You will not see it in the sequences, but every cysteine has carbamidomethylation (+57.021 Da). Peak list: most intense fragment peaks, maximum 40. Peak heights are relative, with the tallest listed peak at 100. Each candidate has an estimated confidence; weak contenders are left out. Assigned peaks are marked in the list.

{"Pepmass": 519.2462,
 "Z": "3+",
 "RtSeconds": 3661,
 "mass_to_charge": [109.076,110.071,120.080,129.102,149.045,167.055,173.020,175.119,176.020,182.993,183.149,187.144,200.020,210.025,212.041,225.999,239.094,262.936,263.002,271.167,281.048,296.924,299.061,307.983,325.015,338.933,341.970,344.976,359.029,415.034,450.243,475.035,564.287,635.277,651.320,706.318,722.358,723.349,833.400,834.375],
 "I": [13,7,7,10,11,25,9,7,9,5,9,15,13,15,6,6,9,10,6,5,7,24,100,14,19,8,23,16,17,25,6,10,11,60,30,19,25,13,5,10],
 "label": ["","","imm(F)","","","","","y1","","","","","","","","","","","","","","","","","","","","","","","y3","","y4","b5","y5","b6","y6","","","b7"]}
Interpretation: RSFEDAQASNFQR (0.99)
Share of listed intensity explained: 28% | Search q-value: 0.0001 | Order not fixed by the main ion series: R1-D5, F11-Q12

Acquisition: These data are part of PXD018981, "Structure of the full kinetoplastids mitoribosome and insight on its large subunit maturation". The study covers Leishmania tarentolae and Trypanosoma cruzi cruzi. Proteins precipitated in cold ammonium acetate/methanol, digested with trypsin, analysed by nanoLC-MS/MS on a Q Exactive Plus with EASY-nanoLC 1000, label-free. Digestion protease: trypsin.